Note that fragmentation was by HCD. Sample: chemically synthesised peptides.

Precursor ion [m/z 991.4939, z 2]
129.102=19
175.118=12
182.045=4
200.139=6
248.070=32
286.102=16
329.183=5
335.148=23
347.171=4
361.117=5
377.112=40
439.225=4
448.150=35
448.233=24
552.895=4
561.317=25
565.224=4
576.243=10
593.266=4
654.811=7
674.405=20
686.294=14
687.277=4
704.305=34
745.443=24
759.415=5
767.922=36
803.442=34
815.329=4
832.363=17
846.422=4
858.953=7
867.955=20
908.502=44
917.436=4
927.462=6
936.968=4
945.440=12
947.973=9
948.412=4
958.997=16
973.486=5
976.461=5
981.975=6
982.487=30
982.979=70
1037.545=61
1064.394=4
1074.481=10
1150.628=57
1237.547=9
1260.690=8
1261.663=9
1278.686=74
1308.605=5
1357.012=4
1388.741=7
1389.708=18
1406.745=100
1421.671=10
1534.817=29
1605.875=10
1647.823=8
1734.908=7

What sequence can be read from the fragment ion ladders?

The precursor m/z of 991.4939 at charge 2+ translates to a neutral mass of 1980.973 Da.

Stepping through the y ions from the C-terminus, beginning from water plus a proton (19.018):
y1 175.118: +156.100 = R
y2 335.148: +160.030 = C(+57.02)
y3 448.233: +113.085 = L/I
y4 561.317: +113.084 = L/I
y5 674.405: +113.088 = L/I
y6 745.443: +71.038 = A
y7 908.502: +163.059 = Y
y8 1037.545: +129.043 = E
y9 1150.628: +113.083 = L/I
y10 1278.686: +128.058 = Q
y11 1406.745: +128.059 = Q
y13 1605.875: +199.130 = possibly A + K
y14 1734.908: +129.033 = E
Last y -> MH+ (whole peptide): 247.07 = possibly C(+57.02) + S

The b series is read from the N-terminus and starts from a proton (1.007):
b2 248.070: +247.063 = possibly C(+57.02) + S
b3 377.112: +129.042 = E
b4 448.150: +71.038 = A
b5 576.243: +128.093 = K
b6 704.305: +128.062 = Q
b7 832.363: +128.058 = Q
b8 945.440: +113.077 = L/I
b9 1074.481: +129.041 = E
b10 1237.547: +163.066 = Y
b12 1421.671: +184.124 = possibly A + L/I
b14 1647.823: +226.152 = maybe L/I + L/I
From the last b ion to the whole peptide (MH+, less water): 316.15 = possibly C(+57.02) + R

So far the sequence reads <247.063>EAKQQLEYALLLC(+57.02)R, with masses in place of the unread parts. I and L are not distinguished.

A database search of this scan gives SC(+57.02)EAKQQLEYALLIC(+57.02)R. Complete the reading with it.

SC(+57.02) weighs 247.063, for the gap of 247.063.
Calculated mass 1980.976 Da; observed 1980.973 Da.

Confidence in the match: 99%
Peak identities:
1406.745	y11
1278.686	y10
982.979	parent-NH3²⁺
1037.545	y8
1150.628	y9
908.502	y7
377.112	b3
767.922	y12²⁺
448.150	b4
704.305	b6
803.442	y13²⁺
248.070	b2
982.487	parent-H2O²⁺
1534.817	y12
561.317	y4
448.233	y3
745.443	y6
335.148	y2
867.955	y14²⁺
674.405	y5
1389.708	y11-NH3
832.363	b7
686.294	b6-H2O
945.440	b8
175.118	y1
1421.671	b12
1074.481	b9
1605.875	y13
576.243	b5
1261.663	y10-NH3
947.973	y15²⁺
1237.547	b10
1647.823	b14
1260.690	y10-H2O
1388.741	y11-H2O
654.811	b11²⁺
858.953	y14-H2O²⁺
1734.908	y14
200.139	internal-AK
361.117	internal-C(+57.02)EA
1308.605	b11
329.183	internal-EAK
759.415	y12-NH3²⁺
687.277	b6-NH3
815.329	b7-NH3